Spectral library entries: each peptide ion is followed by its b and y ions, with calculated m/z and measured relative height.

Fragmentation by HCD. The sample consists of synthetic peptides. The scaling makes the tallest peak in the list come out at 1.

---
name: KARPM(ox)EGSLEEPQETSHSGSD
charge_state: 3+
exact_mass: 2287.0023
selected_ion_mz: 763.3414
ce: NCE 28
mz: [134.045, 221.077, 356.240, 365.130, 437.216, 474.189, 493.758, 502.189, 522.715, 558.279, 587.236, 589.221, 622.801, 671.327, 690.269, 735.356, 786.393, 799.878, 819.312, 850.401, 873.425, 947.370, 962.447, 986.509, 1044.423, 1080.461, 1115.551, 1173.465, 1244.594, 1302.508]
intensity: [0.02, 0.03, 0.03, 0.03, 0.06, 0.02, 0.16, 0.05, 1.00, 0.38, 0.03, 0.08, 0.81, 0.11, 0.12, 0.09, 0.03, 0.06, 0.14, 0.02, 0.03, 0.03, 0.03, 0.05, 0.50, 0.02, 0.09, 0.08, 0.20, 0.02]
ion: ["y1", "y2", "b3", "y4", "b8 2+", "y9 2+", "b9 2+", "y5", "y10 2+", "b10 2+", "y11 2+", "y6", "b11 2+", "b12 2+", "y7", "b13 2+", "b7", "b14 2+", "y8", "b15 2+", "b8", "y9", "b17 2+", "b9", "y10", "y20 2+", "b10", "y11", "b11", "y12"]

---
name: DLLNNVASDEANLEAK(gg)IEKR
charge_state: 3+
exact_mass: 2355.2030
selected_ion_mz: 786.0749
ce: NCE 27
mz: [175.119, 229.118, 303.214, 342.202, 432.257, 456.245, 545.341, 570.288, 607.846, 643.365, 669.357, 707.886, 765.400, 787.478, 808.916, 844.434, 858.516, 893.968, 950.990, 987.558, 1008.011, 1064.553, 1100.642, 1214.685, 1285.722, 1616.824]
intensity: [0.03, 0.22, 0.04, 0.05, 0.03, 0.03, 0.02, 0.04, 0.02, 0.03, 0.07, 0.06, 0.08, 0.02, 0.28, 1.00, 0.05, 0.25, 0.23, 0.05, 0.39, 0.10, 0.02, 0.03, 0.02, 0.01]
ion: ["y1", "b2", "y2", "b3", "y3", "b4", "y4", "b5", "y9 2+", "y10 2+", "b6", "y11 2+", "y12 2+", "y5", "y13 2+", "y14 2+", "y6", "y15 2+", "y16 2+", "y7", "y17 2+", "y18 2+", "y8", "y9", "y10", "y13"]

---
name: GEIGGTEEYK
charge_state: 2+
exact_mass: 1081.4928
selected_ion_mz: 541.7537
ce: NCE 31
mz: [147.113, 187.071, 300.155, 310.176, 357.177, 439.219, 448.722, 568.261, 669.309, 726.330, 783.352, 896.436]
intensity: [0.02, 0.28, 0.02, 0.12, 0.02, 0.05, 0.06, 0.05, 0.03, 0.18, 1.00, 0.28]
ion: ["y1", "b2", "b3", "y2", "b4", "y3", "y8 2+", "y4", "y5", "y6", "y7", "y8"]

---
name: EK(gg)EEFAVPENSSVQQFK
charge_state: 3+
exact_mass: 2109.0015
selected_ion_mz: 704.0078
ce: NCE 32
mz: [147.113, 294.181, 372.188, 422.240, 501.230, 550.298, 582.288, 649.367, 736.399, 777.341, 823.431, 848.378, 937.474, 947.447, 1066.516, 1163.569]
intensity: [0.21, 0.22, 0.16, 0.21, 0.19, 0.26, 0.94, 0.23, 0.27, 0.11, 0.40, 0.50, 0.89, 0.35, 0.39, 1.00]
ion: ["y1", "y2", "b2", "y3", "b3", "y4", "y10 2+", "y5", "y6", "b5", "y7", "b6", "y8", "b7", "y9", "y10"]

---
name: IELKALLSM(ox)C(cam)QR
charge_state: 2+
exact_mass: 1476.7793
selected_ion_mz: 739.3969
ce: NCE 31
mz: [175.119, 243.134, 303.178, 356.218, 463.208, 484.313, 555.350, 561.792, 610.244, 618.334, 668.434, 682.855, 697.276, 781.518, 810.360, 868.550, 923.444, 994.481, 1122.576, 1235.660]
intensity: [0.10, 1.00, 0.03, 0.23, 0.08, 0.13, 0.42, 0.42, 0.10, 0.45, 0.24, 0.11, 0.56, 0.11, 0.53, 0.02, 0.52, 0.87, 0.19, 0.06]
ion: ["y1", "b2", "y2", "b3", "y3", "b4", "b5", "y9 2+", "y4", "y10 2+", "b6", "y11 2+", "y5", "b7", "y6", "b8", "y7", "y8", "y9", "y10"]

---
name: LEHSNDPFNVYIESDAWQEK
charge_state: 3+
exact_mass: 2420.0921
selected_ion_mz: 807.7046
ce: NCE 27
mz: [147.113, 243.134, 276.155, 380.193, 397.177, 404.214, 467.225, 470.712, 527.733, 553.262, 577.267, 581.268, 590.293, 634.793, 658.799, 661.330, 696.295, 715.341, 776.357, 779.862, 793.348, 863.389, 916.410, 940.416, 992.432, 1009.450, 1054.459, 1073.479, 1105.516, 1153.527, 1154.511, 1268.579, 1316.591, 1367.648, 1429.675, 1481.691]
intensity: [0.06, 0.08, 0.07, 0.07, 0.08, 0.16, 0.02, 0.09, 0.55, 0.03, 0.65, 0.04, 0.23, 0.02, 0.15, 0.26, 0.36, 0.05, 0.22, 0.02, 0.10, 0.63, 0.02, 0.21, 1.00, 0.03, 0.51, 0.02, 0.75, 0.53, 0.26, 0.63, 0.24, 0.06, 0.02, 0.04]
ion: ["y1", "b2", "y2", "b3", "b7 2+", "y3", "b4", "b8 2+", "b9 2+", "y9 2+", "b10 2+", "b5", "y4", "y10 2+", "b11 2+", "y5", "b6", "b12 2+", "y6", "b13 2+", "b7", "y7", "b16 2+", "b8", "y8", "b17 2+", "b9", "b18 2+", "y9", "b10", "y19 2+", "y10", "b11", "y11", "b12", "y12"]

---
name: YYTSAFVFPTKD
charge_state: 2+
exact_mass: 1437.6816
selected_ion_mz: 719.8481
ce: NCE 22
mz: [262.140, 327.134, 363.187, 428.182, 460.240, 506.261, 515.214, 556.785, 586.251, 607.309, 638.316, 653.329, 706.377, 733.319, 832.388, 853.445, 924.483, 979.456, 1011.515, 1076.509, 1112.562, 1177.556, 1275.626]
intensity: [0.07, 0.47, 0.03, 0.19, 0.64, 0.02, 0.02, 0.06, 0.09, 0.48, 0.03, 0.02, 0.17, 0.08, 0.17, 0.39, 0.17, 0.14, 0.34, 0.01, 1.00, 0.04, 0.07]
ion: ["y2", "b2", "y3", "b3", "y4", "y9 2+", "b4", "y10 2+", "b5", "y5", "y11 2+", "b11 2+", "y6", "b6", "b7", "y7", "y8", "b8", "y9", "b9", "y10", "b10", "y11"]

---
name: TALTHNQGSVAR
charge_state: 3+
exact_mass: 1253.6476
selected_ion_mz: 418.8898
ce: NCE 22
mz: [173.092, 246.156, 286.176, 345.224, 383.696, 432.257, 434.723, 485.247, 489.278, 524.283, 541.789, 577.307, 617.337, 731.379]
intensity: [0.23, 0.02, 0.02, 0.02, 0.01, 0.02, 0.15, 0.24, 0.07, 0.01, 1.00, 0.28, 0.02, 0.05]
ion: ["b2", "y2", "b3", "y3", "b7 2+", "y4", "y8 2+", "y9 2+", "y5", "b5", "y10 2+", "y11 2+", "y6", "y7"]

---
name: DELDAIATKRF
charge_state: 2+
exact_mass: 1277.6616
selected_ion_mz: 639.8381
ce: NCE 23
mz: [245.077, 322.187, 358.161, 403.748, 461.261, 473.188, 517.803, 544.225, 551.330, 557.299, 582.325, 622.367, 657.309, 728.346, 735.451, 806.488, 921.515, 1034.599]
intensity: [0.66, 0.15, 0.13, 0.29, 0.26, 0.34, 0.85, 0.65, 0.26, 0.58, 0.58, 1.00, 0.24, 0.16, 0.69, 0.66, 0.69, 0.26]
ion: ["b2", "y2", "b3", "y7 2+", "y8 2+", "b4", "y9 2+", "b5", "y4", "b10 2+", "y10 2+", "y5", "b6", "b7", "y6", "y7", "y8", "y9"]

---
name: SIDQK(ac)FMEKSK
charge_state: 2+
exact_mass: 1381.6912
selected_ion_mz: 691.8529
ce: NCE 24
mz: [147.113, 201.123, 234.145, 316.150, 362.240, 444.209, 491.282, 534.281, 591.795, 614.314, 622.323, 648.337, 761.383, 769.391, 939.497, 1021.466, 1067.555, 1182.582, 1236.593]
intensity: [0.09, 0.17, 0.19, 0.09, 0.19, 0.03, 0.11, 0.34, 1.00, 0.08, 0.12, 0.08, 0.03, 0.31, 0.14, 0.07, 0.10, 0.49, 0.14]
ion: ["y1", "b2", "y2", "b3", "y3", "b4", "y4", "y8 2+", "y9 2+", "b5", "y5", "y10 2+", "b6", "y6", "y7", "b8", "y8", "y9", "b10"]